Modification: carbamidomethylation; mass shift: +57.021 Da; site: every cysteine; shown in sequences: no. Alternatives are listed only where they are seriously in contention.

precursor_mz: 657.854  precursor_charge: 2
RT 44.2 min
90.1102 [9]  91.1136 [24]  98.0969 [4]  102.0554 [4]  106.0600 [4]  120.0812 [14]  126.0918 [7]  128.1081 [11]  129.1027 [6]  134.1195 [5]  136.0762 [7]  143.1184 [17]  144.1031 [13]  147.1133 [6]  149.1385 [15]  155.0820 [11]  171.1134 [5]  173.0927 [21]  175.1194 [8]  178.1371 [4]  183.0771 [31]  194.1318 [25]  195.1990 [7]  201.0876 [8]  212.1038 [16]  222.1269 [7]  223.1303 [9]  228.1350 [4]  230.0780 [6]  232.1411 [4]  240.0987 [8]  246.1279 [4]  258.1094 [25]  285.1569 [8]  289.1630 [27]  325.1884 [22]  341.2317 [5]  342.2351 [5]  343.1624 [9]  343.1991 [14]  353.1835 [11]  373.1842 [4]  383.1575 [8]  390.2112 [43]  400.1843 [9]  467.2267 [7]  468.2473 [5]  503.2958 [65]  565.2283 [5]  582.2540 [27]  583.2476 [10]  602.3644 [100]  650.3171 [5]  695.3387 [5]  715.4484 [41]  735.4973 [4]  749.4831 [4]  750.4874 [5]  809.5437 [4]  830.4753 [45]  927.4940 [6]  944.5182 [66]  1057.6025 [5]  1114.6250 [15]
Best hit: EAGLNDITLVGGR (near certain, 99%)
PTMs: none; Theoretical neutral mass: 1313.6939 Da; Explained intensity: 55%; Order not shown by the fragments: E1-A2, T8-V10
Ions assigned:
102.06	a1
143.12	GL-CO internal
171.11	GL internal
173.09	a2
175.12	y1
183.08	b2-H2O
201.09	b2
228.14	LN internal
230.08	ND internal
232.14	y2
240.10	b3-H2O
258.11	b3
285.16	GLN internal
289.16	y3
343.16	LND internal
353.18	b4-H2O
400.18	GLND internal
467.23	b5-H2O
582.25	b6-H2O
602.36	y6
695.34	b7-H2O
715.45	y7
830.48	y8
944.52	y9
1057.60	y10
1114.63	y11

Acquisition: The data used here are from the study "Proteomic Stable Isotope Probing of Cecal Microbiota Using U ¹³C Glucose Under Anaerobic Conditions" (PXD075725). The sample: organism: mouse cecal microbiota; treatment: 100% U-13C glucose labelling; medium: deoxygenated M9 medium with 0.3 g/L sodium thioglycolate; setting: anaerobic incubation. Protease used: trypsin. Recorded with HCD fragmentation (instrument: Orbitrap Fusion Lumos).